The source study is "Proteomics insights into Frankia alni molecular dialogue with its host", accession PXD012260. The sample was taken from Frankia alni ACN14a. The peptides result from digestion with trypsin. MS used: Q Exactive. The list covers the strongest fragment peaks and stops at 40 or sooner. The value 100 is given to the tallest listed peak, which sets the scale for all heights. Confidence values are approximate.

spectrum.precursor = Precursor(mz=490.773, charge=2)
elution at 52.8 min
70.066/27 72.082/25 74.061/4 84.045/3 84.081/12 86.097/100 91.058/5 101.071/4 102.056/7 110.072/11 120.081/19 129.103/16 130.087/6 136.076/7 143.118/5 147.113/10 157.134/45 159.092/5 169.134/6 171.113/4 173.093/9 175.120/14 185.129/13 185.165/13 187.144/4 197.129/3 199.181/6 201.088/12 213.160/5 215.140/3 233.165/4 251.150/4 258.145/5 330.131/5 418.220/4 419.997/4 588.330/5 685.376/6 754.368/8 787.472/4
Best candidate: TLVTYDIR (moderate, 70%)
Precursor neutral mass: 979.531 Da
Peak annotations: y1+ 175.120; b2+ 215.140; b2-H2O+ 197.129; a1+ 74.061; a2+ 187.144; imm(V) 72.082; imm(L/I) 86.097; imm(Y) 136.076